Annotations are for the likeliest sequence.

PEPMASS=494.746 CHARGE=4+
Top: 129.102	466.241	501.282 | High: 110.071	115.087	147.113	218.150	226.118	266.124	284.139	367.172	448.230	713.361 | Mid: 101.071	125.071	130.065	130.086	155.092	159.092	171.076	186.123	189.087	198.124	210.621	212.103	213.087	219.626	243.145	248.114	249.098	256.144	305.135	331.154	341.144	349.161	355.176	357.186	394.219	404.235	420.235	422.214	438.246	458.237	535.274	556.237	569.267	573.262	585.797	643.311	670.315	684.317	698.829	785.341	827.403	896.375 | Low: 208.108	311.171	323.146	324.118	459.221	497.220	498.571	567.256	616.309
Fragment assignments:
147.11: y(1)
218.15: y(2)
501.28: y(4)
616.31: y(5)
713.36: y(6)
357.19: y(6)(2+)
827.40: y(7)
535.27: y(10)(2+)
585.80: y(11)(2+)
643.31: y(12)(2+)
266.12: b(2)
367.17: b(3)
466.24: b(4)
129.10: y(1)-H2O
130.09: y(1)-NH3
698.83: y(13)-NH3(2+)
248.11: b(2)-H2O
249.10: b(2)-NH3
349.16: b(3)-H2O
448.23: b(4)-H2O
438.25: a(4)
186.12: internal-GK
198.12: internal-PQ-CO
212.10: internal-NP
213.09: internal-PD
226.12: internal-PQ
243.15: internal-KN
256.14: internal-PW-CO
284.14: internal-PW
341.14: internal-PQN(+0.98)
355.18: internal-PWA
556.24: internal-PQN(+0.98)TGG
567.26: internal-PDPWA
101.07: immonium Q
110.07: immonium H
159.09: immonium W
First choice: HQTVPQN(+0.98)TGGKNPDPWAK (95%)
Modifications: deamidation on N7 | Molecular formula: C86H130N26O28 | Monoisotopic mass: 1974.9548 Da | Backbone bonds with an ion: 12 of 17 | Protein match: Serotransferrin (TF, P02787) | Protein positions: 554-571 | Protein's organism: Homo sapiens | Precursor neutral mass: 1974.955 Da | Order not fixed by the main ion series: H1-Q2, P5-Q6, G9-K11, P15-W16

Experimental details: The sample was prepared from Homo sapiens. The proteins were cleaved with trypsin. The peptide ions were fragmented by HCD.